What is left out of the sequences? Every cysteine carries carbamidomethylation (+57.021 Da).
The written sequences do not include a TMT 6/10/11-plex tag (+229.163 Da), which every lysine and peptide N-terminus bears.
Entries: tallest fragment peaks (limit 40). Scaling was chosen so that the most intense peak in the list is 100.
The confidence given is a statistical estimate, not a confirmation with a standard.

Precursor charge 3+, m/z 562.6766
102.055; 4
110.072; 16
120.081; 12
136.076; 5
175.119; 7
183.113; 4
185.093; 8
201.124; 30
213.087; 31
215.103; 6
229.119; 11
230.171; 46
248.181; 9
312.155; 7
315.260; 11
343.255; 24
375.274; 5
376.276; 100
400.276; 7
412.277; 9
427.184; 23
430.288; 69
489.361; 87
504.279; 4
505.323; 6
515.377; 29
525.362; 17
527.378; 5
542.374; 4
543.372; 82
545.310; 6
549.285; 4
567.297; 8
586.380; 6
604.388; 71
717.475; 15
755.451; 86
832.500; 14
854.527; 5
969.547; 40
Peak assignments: int. SI-H2O at 183.113, int. PD-CO at 185.093, int. SI at 201.124, int. PD at 213.087, int. DV at 215.103, int. DL at 229.119, intact tag at 230.171, int. PDV at 312.155, a1 at 315.260, b1 at 343.255, y1 at 376.276, b2-H2O at 412.277, int. PDVD at 427.184, b2 at 430.288, y2 at 489.361, a3 at 515.377, b3-H2O at 525.362, b3 at 543.372, y3-H2O at 586.380, y3 at 604.388, y4 at 717.475, b5 at 755.451, y5 at 832.500, b6 at 854.527, b7 at 969.547
Best hit: ISIPDVDLDLK, 0.99
Modifications: only the fixed ones
Formula: C71[13C]8H134N14[15N]2O23
Calculated mass: 1685.0017 Da
Precursor error: +3.7 ppm
Share of listed intensity explained: 89%
Protein: Neuroblast differentiation-associated protein AHNAK (AHNAK, Q09666)
Protein positions: 4849-4859
Neutral mass: 1685.008 Da
Order taken from the database: P4-D5

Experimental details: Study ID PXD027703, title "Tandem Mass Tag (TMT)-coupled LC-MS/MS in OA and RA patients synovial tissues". Species of origin: Homo sapiens. Sample conditions: run type: fraction series; material: synovial tissue; mixed groups: rheumatoid arthritis pools and osteoarthritis pools; extract: high pH reversed-phase peptide fraction. The protease here was trypsin. Instrument and fragmentation method: Q Exactive, HCD.